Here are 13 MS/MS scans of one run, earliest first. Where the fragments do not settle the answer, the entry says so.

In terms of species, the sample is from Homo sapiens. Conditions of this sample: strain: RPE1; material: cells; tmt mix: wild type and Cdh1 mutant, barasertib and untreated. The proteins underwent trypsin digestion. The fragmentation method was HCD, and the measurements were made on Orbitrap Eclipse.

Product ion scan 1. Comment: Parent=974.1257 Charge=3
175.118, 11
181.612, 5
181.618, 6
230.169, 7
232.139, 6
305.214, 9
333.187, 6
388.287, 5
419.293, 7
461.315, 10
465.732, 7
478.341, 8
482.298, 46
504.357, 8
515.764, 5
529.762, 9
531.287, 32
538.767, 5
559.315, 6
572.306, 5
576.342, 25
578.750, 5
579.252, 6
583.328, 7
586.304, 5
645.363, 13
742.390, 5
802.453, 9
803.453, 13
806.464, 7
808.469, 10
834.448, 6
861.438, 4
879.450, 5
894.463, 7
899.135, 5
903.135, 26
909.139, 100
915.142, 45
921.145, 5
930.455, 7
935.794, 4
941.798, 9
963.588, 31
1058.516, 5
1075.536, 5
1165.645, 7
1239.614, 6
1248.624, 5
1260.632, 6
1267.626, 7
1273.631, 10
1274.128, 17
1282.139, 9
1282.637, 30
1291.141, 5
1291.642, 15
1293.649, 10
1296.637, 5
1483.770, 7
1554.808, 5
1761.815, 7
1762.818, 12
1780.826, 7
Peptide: [+304.2071]-RDSSES[+79.9663]QLAS[+79.9663]TESDK[+304.2071]PTTGR (0.45) or [+304.2071]-RDSSES[+79.9663]QLAST[+79.9663]ESDK[+304.2071]PTTGR (0.20) or [+304.2071]-RDS[+79.9663]SESQLAS[+79.9663]TESDK[+304.2071]PTTGR (0.10) or [+304.2071]-RDS[+79.9663]SES[+79.9663]QLASTESDK[+304.2071]PTTGR (0.05)
The doubt is over which residue is modified.
Measured neutral mass: 2919.355 Da
Ion assignments (best match):
y1	175.118
y2	232.139
whole tag	305.214
y3	333.187
b1	461.315
y6++	482.298
y5	531.287
b7-H3PO4++	538.767
b2-NH3	559.315
b2	576.342
b7-H2O++	578.750
b7-H2O++ M+1	579.252
y8++	583.328
b3-H2O	645.363
b5-H2O	861.438
b5	879.450
y6	963.588
y8	1165.645

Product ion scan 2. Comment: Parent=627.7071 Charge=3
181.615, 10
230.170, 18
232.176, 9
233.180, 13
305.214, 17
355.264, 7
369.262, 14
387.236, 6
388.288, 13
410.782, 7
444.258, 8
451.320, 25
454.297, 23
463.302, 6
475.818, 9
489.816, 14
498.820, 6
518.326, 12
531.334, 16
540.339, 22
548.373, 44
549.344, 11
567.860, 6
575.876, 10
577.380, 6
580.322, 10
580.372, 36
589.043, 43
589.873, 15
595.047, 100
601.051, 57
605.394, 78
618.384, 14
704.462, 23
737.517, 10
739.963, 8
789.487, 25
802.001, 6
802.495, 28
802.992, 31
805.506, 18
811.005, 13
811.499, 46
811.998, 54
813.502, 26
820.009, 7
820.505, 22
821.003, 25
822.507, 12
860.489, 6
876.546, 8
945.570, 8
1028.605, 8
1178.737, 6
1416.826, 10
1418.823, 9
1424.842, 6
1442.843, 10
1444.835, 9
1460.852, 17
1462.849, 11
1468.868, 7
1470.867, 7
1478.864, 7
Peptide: [+304.2071]-K[+304.2071]TS[+79.9663]ATVGPK[+304.2071] (0.60) or [+304.2071]-K[+304.2071]T[+79.9663]SATVGPK[+304.2071] (0.40)
The doubt is over which residue is modified.
Measured neutral mass: 1880.099 Da
Ion assignments (best match):
whole tag	305.214
b1++	369.262
b2-H2O++	410.782
y1	451.320
b3-H3PO4++	454.297
b4-H3PO4++	489.816
b5-H3PO4++	540.339
y2	548.373
b5-H2O++	580.322
b6-H3PO4++	589.873
parent-H3PO4+++	595.047
y3	605.394
b7-H3PO4++	618.384
y4	704.462
b1	737.517
y5	805.506
y6	876.546
y7-H3PO4	945.570
b6-H3PO4	1178.737

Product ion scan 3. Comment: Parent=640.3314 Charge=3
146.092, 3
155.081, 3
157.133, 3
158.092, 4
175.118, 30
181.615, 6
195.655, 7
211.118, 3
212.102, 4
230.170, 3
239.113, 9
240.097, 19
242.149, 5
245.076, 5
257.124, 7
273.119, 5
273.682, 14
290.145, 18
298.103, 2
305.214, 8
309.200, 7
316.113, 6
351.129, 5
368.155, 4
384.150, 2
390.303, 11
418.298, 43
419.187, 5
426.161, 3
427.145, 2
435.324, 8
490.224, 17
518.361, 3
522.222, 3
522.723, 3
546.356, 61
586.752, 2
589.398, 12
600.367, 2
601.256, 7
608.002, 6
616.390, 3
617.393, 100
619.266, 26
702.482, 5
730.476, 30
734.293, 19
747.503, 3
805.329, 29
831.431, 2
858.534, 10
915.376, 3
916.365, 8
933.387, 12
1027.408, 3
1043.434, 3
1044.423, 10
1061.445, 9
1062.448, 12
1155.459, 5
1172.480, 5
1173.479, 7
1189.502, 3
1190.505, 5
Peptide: [+304.2071]-IQALQQQADEAEDR (0.99)
Mass error: +0.4 ppm
Measured neutral mass: 1917.972 Da
Ion assignments:
y1-NH3	158.092
y1	175.118
LQ internal	242.149
DE internal	245.076
QQ internal	257.124
y2-NH3	273.119
y2	290.145
ADE-H2O internal	298.103
whole tag	305.214
ADE internal	316.113
a1	390.303
b1	418.298
y3	419.187
y4	490.224
a2	518.361
y9-H2O++	522.222
y9-H2O++ M+1	522.723
b2	546.356
a3	589.398
b3-NH3	600.367
y5-H2O	601.256
b3	617.393
y5	619.266
a4	702.482
b4	730.476
y6	734.293
y7	805.329
b5	858.534
y8-H2O	915.376
y8-NH3	916.365
y8	933.387
y9-H2O	1043.434
y9-NH3	1044.423
y9	1061.445
y9 M+1	1062.448
y10-NH3	1172.480
y10-NH3 M+1	1173.479
y10	1189.502

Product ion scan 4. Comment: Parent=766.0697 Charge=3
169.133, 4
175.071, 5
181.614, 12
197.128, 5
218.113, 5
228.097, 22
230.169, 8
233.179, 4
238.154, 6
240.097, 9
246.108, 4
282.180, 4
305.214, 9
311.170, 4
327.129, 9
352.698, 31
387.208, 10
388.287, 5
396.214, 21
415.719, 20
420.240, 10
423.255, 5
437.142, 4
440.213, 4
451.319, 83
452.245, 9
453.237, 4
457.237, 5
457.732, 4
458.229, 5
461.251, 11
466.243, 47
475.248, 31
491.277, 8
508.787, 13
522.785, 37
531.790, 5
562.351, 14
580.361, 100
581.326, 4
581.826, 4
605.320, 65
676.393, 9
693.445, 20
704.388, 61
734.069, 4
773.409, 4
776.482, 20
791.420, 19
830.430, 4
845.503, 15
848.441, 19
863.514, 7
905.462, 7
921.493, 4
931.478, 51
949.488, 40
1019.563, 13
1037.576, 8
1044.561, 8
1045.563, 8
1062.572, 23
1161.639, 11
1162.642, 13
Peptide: [+304.2071]-DANVSGTLVSSST[+79.9663]LEK[+304.2071] (0.70) or [+304.2071]-DANVSGTLVSSS[+79.9663]TLEK[+304.2071] (0.10) or [+304.2071]-DANVSGTLVSS[+79.9663]STLEK[+304.2071] (0.05) or [+304.2071]-DANVSGTLVS[+79.9663]SSTLEK[+304.2071] (0.05)
The doubt is over which residue is modified.
Measured neutral mass: 2295.187 Da
Ion assignments (best match):
SS internal	175.071
SGT-H2O internal	228.097
SGT internal	246.108
whole tag	305.214
b1	420.240
y1	451.319
b2	491.277
y2-H2O	562.351
y2	580.361
b3	605.320
a4	676.393
y3	693.445
b4	704.388
b5-H2O	773.409
y4-H3PO4	776.482
b5	791.420
b6-H2O	830.430
b6	848.441
y5-H3PO4	863.514
a7	921.493
b7-H2O	931.478
b7	949.488
y7-H3PO4	1037.576
b8-H2O	1044.561
b8-H2O M+1	1045.563
b8	1062.572
b9	1161.639
b9 M+1	1162.642

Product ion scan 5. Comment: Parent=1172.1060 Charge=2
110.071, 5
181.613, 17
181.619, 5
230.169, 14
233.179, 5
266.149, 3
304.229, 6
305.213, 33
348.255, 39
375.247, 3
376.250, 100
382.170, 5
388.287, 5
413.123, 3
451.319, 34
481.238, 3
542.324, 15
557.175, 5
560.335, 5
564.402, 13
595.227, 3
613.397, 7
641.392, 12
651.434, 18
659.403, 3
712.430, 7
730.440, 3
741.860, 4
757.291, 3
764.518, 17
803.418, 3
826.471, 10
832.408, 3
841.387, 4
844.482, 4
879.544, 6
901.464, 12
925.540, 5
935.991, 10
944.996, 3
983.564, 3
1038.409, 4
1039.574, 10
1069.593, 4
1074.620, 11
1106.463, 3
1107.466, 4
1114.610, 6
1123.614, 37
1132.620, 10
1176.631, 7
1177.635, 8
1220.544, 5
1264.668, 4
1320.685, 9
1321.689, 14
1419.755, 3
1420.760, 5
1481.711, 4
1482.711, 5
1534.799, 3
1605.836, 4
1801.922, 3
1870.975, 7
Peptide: [+304.2071]-APS[+79.9663]VANVGSHC[+57.0215]DLSLK[+304.2071] (0.95)
Mass error: +1.0 ppm
Measured neutral mass: 2342.197 Da
Ion assignments:
Imm-H	110.071
whole tag	305.213
a1	348.255
b1	376.250
HC[+57.0215]D internal	413.123
y1	451.319
b3-H3PO4	542.324
y2	564.402
b4-H3PO4	641.392
y3	651.434
b5-H3PO4	712.430
y4	764.518
b6-H3PO4	826.471
y5	879.544
b7-H3PO4	925.540
y6	1039.574
b9-H3PO4	1069.593
y7	1176.631
y7 M+1	1177.635
y9	1320.685
y10	1419.755
b12-H3PO4	1481.711
b12-H3PO4 M+1	1482.711

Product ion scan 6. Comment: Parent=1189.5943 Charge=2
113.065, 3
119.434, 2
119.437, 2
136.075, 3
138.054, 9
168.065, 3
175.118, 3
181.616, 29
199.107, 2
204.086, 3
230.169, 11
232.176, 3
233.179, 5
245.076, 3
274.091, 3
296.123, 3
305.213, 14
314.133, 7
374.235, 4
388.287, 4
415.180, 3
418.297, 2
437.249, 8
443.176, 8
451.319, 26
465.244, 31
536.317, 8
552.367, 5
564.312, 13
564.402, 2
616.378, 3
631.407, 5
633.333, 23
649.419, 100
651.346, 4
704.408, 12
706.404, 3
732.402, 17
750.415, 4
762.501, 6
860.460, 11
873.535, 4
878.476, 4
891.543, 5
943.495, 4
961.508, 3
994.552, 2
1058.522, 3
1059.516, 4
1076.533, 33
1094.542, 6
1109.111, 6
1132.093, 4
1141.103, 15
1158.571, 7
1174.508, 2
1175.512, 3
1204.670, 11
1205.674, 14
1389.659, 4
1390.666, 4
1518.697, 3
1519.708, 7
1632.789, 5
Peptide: [+304.2071]-C[+57.0215]VSVQT[+79.9663]DPTDEIPTK[+304.2071] (0.95)
Mass error: +0.3 ppm
Measured neutral mass: 2377.174 Da
Ion assignments:
PT internal	199.107
DE internal	245.076
DPT-H2O internal	296.123
whole tag	305.213
DPT internal	314.133
a1	437.249
PTDE internal	443.176
y1	451.319
b1	465.244
a2	536.317
y2	552.367
b2	564.312
y3-H2O	631.407
b3-H2O	633.333
y3	649.419
b3	651.346
b4-H2O	732.402
b4	750.415
y4	762.501
b5-H2O	860.460
y5-H2O	873.535
b5	878.476
y5	891.543
b6-H3PO4	961.508
b7-H3PO4	1076.533
b7	1174.508
b7 M+1	1175.512
y8	1204.670
y8 M+1	1205.674
b10-H3PO4	1389.659
b10-H3PO4 M+1	1390.666
b11-H3PO4	1518.697

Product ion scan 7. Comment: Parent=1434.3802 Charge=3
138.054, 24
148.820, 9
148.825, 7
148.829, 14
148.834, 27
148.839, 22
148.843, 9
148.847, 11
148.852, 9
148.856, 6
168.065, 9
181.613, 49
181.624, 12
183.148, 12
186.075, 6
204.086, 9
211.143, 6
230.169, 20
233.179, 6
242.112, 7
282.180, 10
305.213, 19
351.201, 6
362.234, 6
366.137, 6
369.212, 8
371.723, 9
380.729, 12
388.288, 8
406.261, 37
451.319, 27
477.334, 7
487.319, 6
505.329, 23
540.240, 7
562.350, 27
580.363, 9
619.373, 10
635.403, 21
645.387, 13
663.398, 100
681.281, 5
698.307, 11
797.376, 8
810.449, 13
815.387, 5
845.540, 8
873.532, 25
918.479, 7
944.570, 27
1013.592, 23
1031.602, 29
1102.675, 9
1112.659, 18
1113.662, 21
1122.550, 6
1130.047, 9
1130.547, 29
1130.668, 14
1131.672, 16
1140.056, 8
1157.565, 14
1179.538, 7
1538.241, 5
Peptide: [+304.2071]-TVGTPIASVPGSTNTGTVPGSEK[+304.2071]DS[+79.9663]DSMETEEK[+304.2071] (0.45) or [+304.2071]-TVGTPIASVPGSTNTGTVPGS[+79.9663]EK[+304.2071]DSDSMETEEK[+304.2071] (0.35)
The doubt is over which residue is modified.
Measured neutral mass: 4300.119 Da
Ion assignments (best match):
PI-CO internal	183.148
PI internal	211.143
PGS internal	242.112
PIA internal	282.180
whole tag	305.213
GTPI internal	369.212
b1	406.261
y1	451.319
a2	477.334
b2-H2O	487.319
b2	505.329
b3	562.350
y2	580.363
a4	635.403
b4-H2O	645.387
b4	663.398
y4	810.449
a6	845.540
b6	873.532
PGSEK[+304.2071]D internal	918.479
b7	944.570
b8-H2O	1013.592
b8	1031.602
a9	1102.675
b9-H2O	1112.659
b9-H2O M+1	1113.662
y15-H3PO4++	1130.047
b9	1130.668
b9 M+1	1131.672
y7	1157.565

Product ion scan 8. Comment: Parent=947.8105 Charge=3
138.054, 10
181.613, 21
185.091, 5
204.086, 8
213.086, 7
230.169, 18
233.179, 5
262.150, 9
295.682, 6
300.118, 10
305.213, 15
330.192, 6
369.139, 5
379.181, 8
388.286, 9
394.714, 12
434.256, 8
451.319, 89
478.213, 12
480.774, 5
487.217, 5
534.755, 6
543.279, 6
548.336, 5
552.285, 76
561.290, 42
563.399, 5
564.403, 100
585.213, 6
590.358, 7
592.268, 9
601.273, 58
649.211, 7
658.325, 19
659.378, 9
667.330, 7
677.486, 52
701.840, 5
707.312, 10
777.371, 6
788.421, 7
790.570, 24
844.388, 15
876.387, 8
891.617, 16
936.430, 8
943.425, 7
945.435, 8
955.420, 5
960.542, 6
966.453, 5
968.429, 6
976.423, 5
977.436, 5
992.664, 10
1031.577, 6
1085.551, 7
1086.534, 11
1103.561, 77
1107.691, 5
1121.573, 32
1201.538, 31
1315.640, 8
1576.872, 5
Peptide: [+304.2071]-ERS[+79.9663]ESLDPDSSM[+15.9949]DTTLILK[+304.2071] (0.99)
Mass error: +3.0 ppm
Measured neutral mass: 2840.410 Da
Ion assignments:
DP-CO internal	185.091
DP internal	213.086
b2++	295.682
PDS internal	300.118
whole tag	305.213
b3-H3PO4++	330.192
b3++	379.181
b4-H3PO4++	394.714
b1	434.256
y1	451.319
b5-H2O++	478.213
b5++	487.217
b6-H2O++	534.755
b7-H3PO4++	552.285
y2	564.403
b2	590.358
b7-H2O++	592.268
b7++	601.273
PDSSM[+15.9949]D internal	649.211
b9-H3PO4++	658.325
b3-H3PO4	659.378
y3	677.486
b10-H3PO4++	701.840
b9++	707.312
b4-H3PO4	788.421
y4	790.570
b13-H3PO4++	876.387
y5	891.617
b5-H2O	955.420
b15-H3PO4++	977.436
y6	992.664
b7-H3PO4	1103.561
y7	1107.691
b7	1201.538
b9-H3PO4	1315.640
y12-CH4SO	1576.872

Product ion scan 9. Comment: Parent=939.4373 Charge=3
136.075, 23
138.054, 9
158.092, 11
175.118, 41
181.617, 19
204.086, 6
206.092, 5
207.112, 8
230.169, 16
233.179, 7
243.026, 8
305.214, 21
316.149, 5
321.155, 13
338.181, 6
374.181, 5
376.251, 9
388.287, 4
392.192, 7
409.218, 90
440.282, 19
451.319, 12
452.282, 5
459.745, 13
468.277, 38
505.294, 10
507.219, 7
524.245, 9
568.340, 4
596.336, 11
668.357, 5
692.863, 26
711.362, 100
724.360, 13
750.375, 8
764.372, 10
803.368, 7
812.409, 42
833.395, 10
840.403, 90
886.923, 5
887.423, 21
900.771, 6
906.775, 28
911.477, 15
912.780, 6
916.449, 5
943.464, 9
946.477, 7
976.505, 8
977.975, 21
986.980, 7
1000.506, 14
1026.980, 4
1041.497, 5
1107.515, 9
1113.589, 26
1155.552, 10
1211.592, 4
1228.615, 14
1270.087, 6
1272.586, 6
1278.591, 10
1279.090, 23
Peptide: [+304.2071]-AESGDS[+79.9663]LGSEDRDLLYSIDAYR (0.98)
Mass error: +0.9 ppm
Measured neutral mass: 2815.290 Da
Ion assignments:
Imm-Y	136.075
y1-NH3	158.092
y1	175.118
whole tag	305.214
SID internal	316.149
y2-NH3	321.155
y2	338.181
b1	376.251
y3-NH3	392.192
y3	409.218
b2	505.294
y4-NH3	507.219
y4	524.245
y11++	692.863
y6	724.360
y12++	750.375
b5	764.372
b13-H3PO4++	803.368
b6-H3PO4	833.395
y15++	886.923
y7	887.423
parent-H3PO4+++	906.775
b15-H3PO4++	916.449
y16++	943.464
b7-H3PO4	946.477
y17-H3PO4++	977.975
y8	1000.506
b17-H3PO4++	1041.497
y20-H3PO4++	1107.515
y9	1113.589
b19-H3PO4++	1155.552
y10-NH3	1211.592
y10	1228.615

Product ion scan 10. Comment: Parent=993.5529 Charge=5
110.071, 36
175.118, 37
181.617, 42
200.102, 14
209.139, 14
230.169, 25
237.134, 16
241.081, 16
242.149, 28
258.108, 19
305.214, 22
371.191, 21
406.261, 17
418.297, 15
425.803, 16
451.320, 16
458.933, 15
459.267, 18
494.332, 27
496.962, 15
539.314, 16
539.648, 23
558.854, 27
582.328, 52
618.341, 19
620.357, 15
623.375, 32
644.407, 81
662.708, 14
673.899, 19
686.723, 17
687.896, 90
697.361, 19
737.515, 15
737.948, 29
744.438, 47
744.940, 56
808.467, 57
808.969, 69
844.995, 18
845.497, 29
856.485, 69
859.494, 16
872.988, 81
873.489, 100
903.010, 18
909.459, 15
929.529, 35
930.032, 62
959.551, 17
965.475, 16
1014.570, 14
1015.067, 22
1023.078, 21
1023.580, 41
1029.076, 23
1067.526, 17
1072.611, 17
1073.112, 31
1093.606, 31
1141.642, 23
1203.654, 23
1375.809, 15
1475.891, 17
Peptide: [+304.2071]-K[+304.2071]LHEEEIQELQAQIQEQHVQIDVDVSK[+304.2071]PDLTAALR (0.99)
Mass error: +0.9 ppm
Measured neutral mass: 4962.728 Da
Ion assignments:
Imm-H	110.071
y1	175.118
QA internal	200.102
HV-CO internal	209.139
HV internal	237.134
IQ internal	242.149
QE internal	258.108
whole tag	305.214
EIQ internal	371.191
b2++	425.803
b6+++	458.933
b6+++ M+1	459.267
b3++	494.332
b8+++	539.314
b8+++ M+1	539.648
b4++	558.854
b9+++	582.328
b5++	623.375
y6	644.407
b11+++	662.708
b6++	687.896
b1	737.515
y11++	737.948
b7++	744.438
b7++ M+1	744.940
b8++	808.467
b8++ M+1	808.969
y13++	844.995
y13++ M+1	845.497
y8	856.485
b9++	872.988
b9++ M+1	873.489
b10++	929.529
b10++ M+1	930.032
y16-NH3++	1014.570
y16-NH3++ M+1	1015.067
y16++	1023.078
y16++ M+1	1023.580
b12++	1029.076
y17++	1072.611
y17++ M+1	1073.112
y10	1375.809

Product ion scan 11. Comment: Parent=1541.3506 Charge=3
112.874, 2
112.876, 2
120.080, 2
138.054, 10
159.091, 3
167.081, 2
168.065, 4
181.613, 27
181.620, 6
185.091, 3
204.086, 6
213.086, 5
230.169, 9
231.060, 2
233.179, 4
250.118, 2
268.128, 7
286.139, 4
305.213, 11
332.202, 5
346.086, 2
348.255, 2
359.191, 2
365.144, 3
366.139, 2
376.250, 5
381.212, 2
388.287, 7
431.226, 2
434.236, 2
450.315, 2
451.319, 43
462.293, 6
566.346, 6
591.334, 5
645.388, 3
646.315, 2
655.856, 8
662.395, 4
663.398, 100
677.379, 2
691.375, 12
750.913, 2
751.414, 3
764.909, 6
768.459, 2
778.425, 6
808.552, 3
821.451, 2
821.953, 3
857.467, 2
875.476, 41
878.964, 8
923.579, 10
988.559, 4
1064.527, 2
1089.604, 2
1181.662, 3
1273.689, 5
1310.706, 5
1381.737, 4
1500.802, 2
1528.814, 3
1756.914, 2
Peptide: [+304.2071]-AK[+304.2071]DEEEAFLDWS[+79.9663]DDDDDDDDGFDPSTLPDPDK[+304.2071] (0.98)
Mass error: +3.0 ppm
Measured neutral mass: 4621.030 Da
Ion assignments:
Imm-F	120.080
Imm-W	159.091
PS-H2O internal	167.081
PS internal	185.091
DP internal	213.086
DD internal	231.060
PST-H2O internal	268.128
PST internal	286.139
whole tag	305.213
y3++	332.202
DDD internal	346.086
a1	348.255
b1	376.250
y1	451.319
b3++	462.293
y2	566.346
b5++	591.334
y3-H2O	645.388
b6++	655.856
y3	663.398
K[+304.2071]DE internal	677.379
b7++	691.375
b8++	764.909
y4	778.425
b2	808.552
b9++	821.451
b9++ M+1	821.953
y5-H2O	857.467
y5	875.476
b10++	878.964
b3	923.579
y6	988.559
y7	1089.604
b5	1181.662
y9	1273.689
b6	1310.706
b7	1381.737
b8	1528.814
b10	1756.914

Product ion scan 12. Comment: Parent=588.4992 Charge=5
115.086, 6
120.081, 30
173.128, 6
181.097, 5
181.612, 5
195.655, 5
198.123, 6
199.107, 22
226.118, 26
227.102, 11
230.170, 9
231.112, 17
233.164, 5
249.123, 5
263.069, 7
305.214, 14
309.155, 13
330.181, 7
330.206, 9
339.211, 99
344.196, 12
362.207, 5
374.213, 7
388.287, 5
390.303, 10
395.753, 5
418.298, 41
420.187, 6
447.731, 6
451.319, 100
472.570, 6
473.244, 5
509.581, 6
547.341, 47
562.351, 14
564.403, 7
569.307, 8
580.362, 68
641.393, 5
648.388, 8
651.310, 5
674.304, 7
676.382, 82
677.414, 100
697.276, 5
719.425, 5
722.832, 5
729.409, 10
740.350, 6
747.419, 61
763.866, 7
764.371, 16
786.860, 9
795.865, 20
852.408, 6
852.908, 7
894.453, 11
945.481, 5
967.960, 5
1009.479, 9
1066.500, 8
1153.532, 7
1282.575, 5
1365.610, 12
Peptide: [+304.2071]-IEEAM[+15.9949]DGSET[+79.9663]PQLFTVLPEK[+304.2071] (0.95)
Mass error: +0.6 ppm
Measured neutral mass: 2937.460 Da
Ion assignments:
Imm-F	120.081
PQ-CO internal	198.123
PE-CO internal	199.107
PQ internal	226.118
PE internal	227.102
FT-H2O internal	231.112
FT internal	249.123
M[+15.9949]D internal	263.069
whole tag	305.214
y3-H2O++	330.206
y3++	339.211
LFT-H2O internal	344.196
LFT internal	362.207
a1	390.303
y4++	395.753
b1	418.298
y1	451.319
b2	547.341
y2-H2O	562.351
y2	580.362
a3	648.388
b3	676.382
y3	677.414
a4	719.425
b4-H2O	729.409
b4	747.419
b5	894.453
b6-CH4SO	945.481
b6	1009.479
b7	1066.500
b8	1153.532
b9	1282.575
b10-H3PO4	1365.610

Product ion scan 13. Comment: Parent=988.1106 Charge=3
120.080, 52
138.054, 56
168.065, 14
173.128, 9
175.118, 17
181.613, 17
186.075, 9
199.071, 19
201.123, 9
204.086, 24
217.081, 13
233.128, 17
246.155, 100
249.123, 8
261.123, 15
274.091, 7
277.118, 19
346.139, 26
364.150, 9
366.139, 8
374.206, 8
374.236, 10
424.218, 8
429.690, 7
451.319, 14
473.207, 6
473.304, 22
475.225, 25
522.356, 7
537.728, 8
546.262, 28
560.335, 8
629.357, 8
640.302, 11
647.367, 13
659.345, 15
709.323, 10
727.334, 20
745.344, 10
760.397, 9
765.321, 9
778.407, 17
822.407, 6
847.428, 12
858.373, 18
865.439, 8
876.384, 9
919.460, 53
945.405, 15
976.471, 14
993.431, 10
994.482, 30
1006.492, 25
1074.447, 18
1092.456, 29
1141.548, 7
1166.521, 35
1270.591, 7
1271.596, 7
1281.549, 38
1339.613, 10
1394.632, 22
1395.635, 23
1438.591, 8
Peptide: [+304.2071]-S[+79.9663]VSSMSEFESLLDC[+57.0215]SPYLAGGDAR (0.90) or [+304.2071]-SVS[+79.9663]SMSEFESLLDC[+57.0215]SPYLAGGDAR (0.05)
The doubt is over which residue is modified.
Mass error: +0.1 ppm
Measured neutral mass: 2961.310 Da
Ion assignments (best match):
Imm-F	120.080
SL-CO internal	173.128
y1	175.118
SE-H2O internal	199.071
SL internal	201.123
SE internal	217.081
PY-CO internal	233.128
y2	246.155
EF-CO internal	249.123
PY internal	261.123
EF internal	277.118
SEF-H2O internal	346.139
SEF internal	364.150
PYL internal	374.206
b2-H3PO4	473.304
y5	475.225
y6	546.262
b3-H3PO4	560.335
b3-H2O	640.302
b4-H3PO4	647.367
y7	659.345
b4-H2O	727.334
b4	745.344
b5-H3PO4	778.407
y8	822.407
b5-H2O	858.373
b6-H3PO4	865.439
b5	876.384
y9	919.460
b6-H2O	945.405
b7-H3PO4	994.482
y10	1006.492
b7-H2O	1074.447
b7	1092.456
b8-H3PO4	1141.548
y11	1166.521
b9-H3PO4	1270.591
b9-H3PO4 M+1	1271.596
y12	1281.549
y13	1394.632
y13 M+1	1395.635